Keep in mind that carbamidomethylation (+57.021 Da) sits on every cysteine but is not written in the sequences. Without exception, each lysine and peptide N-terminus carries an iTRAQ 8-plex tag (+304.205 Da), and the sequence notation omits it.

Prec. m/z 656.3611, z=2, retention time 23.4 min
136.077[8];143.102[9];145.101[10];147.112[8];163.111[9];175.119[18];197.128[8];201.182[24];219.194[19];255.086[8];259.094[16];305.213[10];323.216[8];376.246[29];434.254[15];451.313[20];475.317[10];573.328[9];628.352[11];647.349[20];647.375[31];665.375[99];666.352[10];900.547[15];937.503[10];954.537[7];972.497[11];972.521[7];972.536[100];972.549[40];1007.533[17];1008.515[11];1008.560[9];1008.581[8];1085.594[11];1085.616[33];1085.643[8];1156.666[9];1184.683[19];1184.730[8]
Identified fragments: 175.119 y1 +R, 665.375 y5, 376.246 b1 +A, 475.317 b2 +V, 647.375 b4 +GD, 972.549 b7-H2O, 305.213 cleaved tag
Ranking: {"AVGDPVFFR": "90%"}
Modifications: only the fixed ones | Chemical formula: C55[13C]7H94N15[15N]O15 | Calculated monoisotopic mass: 1310.7290 Da | Precursor error: -16.2 ppm | Share of listed intensity explained: 32% | Measured neutral mass: 1310.708 Da | Residues whose order the peaks leave open: G3-D4, P5-F8

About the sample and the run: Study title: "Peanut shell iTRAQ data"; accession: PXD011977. The sample comes from Arachis hypogaea. For digestion, trypsin was used. These spectra were measured on TripleTOF 5600.